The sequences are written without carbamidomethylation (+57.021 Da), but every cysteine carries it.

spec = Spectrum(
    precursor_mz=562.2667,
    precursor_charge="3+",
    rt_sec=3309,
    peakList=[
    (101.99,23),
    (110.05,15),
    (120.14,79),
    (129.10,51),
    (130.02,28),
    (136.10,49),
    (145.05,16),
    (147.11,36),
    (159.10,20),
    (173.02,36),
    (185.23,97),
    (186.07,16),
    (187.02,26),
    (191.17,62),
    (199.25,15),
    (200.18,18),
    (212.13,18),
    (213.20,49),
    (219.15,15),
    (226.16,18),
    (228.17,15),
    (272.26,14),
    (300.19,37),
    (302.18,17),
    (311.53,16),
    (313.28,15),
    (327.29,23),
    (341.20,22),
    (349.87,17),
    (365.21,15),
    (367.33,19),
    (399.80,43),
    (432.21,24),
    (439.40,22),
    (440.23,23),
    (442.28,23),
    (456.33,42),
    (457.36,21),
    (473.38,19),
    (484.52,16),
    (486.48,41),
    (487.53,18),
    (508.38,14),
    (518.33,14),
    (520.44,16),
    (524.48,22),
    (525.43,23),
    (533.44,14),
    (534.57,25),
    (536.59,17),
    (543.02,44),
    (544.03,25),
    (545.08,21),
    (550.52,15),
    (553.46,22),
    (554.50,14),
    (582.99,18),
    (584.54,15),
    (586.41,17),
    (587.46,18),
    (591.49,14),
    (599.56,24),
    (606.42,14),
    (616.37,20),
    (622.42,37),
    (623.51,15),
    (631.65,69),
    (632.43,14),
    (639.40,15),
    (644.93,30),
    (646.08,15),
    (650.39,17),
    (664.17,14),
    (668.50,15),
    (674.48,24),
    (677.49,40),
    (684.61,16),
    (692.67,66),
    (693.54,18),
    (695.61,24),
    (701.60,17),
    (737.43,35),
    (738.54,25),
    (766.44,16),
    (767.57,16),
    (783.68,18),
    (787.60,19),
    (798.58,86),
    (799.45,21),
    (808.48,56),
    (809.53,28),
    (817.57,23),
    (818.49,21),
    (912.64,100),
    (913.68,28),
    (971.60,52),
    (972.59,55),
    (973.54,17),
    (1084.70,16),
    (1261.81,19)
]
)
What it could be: {"DGEGELIYAN[+0.9840]GDRFK": "98%"}
Formula: C73H109N19O27 | Monoisotopic mass: 1683.7740 Da | Mass error: +2.5 ppm | Species: Toxoplasma gondii | Precursor neutral mass: 1683.778 Da | Order not fixed by the main ion series: D1-G2, G11-F14
Identified fragments: imm. F = 120.14, y1-H2O+ = 129.10, imm. Y = 136.10, y1+ = 147.11, b2+ = 173.02, b3+ = 302.18, b4-H2O+ = 341.20, b8++ = 439.40, y8++ = 486.48, y9++ = 543.02, y10++ = 599.56, y5+ = 622.42, y5+ isotope = 623.51, y11++ = 664.17, y12++ = 692.67, y6+ = 737.43, y7+ = 808.48, y7+ isotope = 809.53, y8+ = 971.60, y9+ = 1084.70

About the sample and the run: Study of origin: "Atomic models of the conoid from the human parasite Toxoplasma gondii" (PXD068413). Sample organism: Toxoplasma gondii. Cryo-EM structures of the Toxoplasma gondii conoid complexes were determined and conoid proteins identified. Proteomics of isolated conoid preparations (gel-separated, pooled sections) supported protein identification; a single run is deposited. Proteins were cut into peptides with trypsin. The instrument in this experiment was Orbitrap Eclipse. MS2 resolution: low (0.5 m/z tolerance).